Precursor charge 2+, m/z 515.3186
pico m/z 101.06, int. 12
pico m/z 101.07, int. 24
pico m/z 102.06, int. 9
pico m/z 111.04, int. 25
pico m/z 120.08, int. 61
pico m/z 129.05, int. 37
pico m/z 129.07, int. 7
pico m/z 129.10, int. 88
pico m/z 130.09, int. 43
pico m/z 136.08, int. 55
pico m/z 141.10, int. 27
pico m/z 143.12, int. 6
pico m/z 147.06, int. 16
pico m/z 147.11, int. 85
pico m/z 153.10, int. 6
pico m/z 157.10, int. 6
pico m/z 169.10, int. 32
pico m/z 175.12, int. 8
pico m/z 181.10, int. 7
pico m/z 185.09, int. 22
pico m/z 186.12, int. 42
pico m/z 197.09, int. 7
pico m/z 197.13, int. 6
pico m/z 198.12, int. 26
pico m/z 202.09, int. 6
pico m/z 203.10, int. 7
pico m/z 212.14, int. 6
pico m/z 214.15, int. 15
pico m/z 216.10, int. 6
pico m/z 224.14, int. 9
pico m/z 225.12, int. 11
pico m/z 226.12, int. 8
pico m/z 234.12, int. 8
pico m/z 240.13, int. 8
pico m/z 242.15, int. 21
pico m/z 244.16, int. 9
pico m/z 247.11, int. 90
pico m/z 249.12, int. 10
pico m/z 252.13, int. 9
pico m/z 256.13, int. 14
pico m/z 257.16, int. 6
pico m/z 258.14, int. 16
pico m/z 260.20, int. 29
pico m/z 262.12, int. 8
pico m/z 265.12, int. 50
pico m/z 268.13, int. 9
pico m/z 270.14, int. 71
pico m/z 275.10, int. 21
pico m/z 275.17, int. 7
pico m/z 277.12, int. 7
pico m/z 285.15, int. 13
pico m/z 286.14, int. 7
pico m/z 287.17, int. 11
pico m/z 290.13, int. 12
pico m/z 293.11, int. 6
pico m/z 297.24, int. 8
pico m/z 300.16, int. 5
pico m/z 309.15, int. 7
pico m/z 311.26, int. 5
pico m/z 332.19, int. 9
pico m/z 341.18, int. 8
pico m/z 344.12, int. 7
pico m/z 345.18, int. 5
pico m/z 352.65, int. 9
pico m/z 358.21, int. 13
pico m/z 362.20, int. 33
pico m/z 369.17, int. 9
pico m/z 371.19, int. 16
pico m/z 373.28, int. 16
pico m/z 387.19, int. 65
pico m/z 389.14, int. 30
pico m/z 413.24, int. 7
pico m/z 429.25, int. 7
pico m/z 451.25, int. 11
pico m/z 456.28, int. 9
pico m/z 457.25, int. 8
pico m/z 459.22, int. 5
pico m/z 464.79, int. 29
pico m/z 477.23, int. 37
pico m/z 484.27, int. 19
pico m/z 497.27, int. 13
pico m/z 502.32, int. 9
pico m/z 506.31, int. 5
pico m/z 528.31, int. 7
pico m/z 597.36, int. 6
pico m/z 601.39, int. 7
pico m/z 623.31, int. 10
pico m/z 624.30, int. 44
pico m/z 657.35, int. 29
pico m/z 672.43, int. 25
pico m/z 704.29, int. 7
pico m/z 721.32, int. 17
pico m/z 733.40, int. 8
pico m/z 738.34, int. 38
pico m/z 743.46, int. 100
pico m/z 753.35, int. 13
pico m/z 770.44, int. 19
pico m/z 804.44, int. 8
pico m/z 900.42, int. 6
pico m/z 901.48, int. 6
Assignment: TK(+57.02)AAVELLK
Certainty: 85%
Alternative assignments: none of these (confidence 15%)
PTMs: carbamidomethylation on K2; Formula: C46H84N12O14; Intensity explained: 35%; Bond coverage: 8 of 8; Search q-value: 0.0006; Organism: Dictyostelium discoideum; Precursor neutral mass: 1028.623 Da; Stretches of unproven order: none
Peak assignments:
| m/z | ion |
|---|---|
| 147.11 | y1 |
| 260.20 | y2 |
| 373.28 | y3 |
| 502.32 | y4 |
| 601.39 | y5 |
| 672.43 | y6 |
| 743.46 | y7 |
| 464.79 | y8++ |
| 287.17 | b2 |
| 358.21 | b3 |
| 429.25 | b4 |
| 528.31 | b5 |
| 657.35 | b6 |
| 770.44 | b7 |
| 129.10 | y1-H2O |
| 130.09 | y1-NH3 |
| 456.28 | y8-NH3++ |
| 270.14 | b2-NH3 |
| 341.18 | b3-NH3 |
| 506.31 | precursor-H2O++ |
| 242.15 | int AAV |
| 300.16 | int AVE |
| 371.19 | int AAVE |
| 413.24 | int AVEL |
| 102.06 | imm. E |

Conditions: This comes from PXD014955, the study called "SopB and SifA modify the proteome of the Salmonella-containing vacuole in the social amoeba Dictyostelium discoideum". Organisms in this study: Dictyostelium discoideum and Salmonella enterica subsp. enterica serovar Typhimurium str. 14028S. Conditions of this sample: fraction: gel slice 6. The proteins underwent trypsin digestion. Measured on Q Exactive (HCD).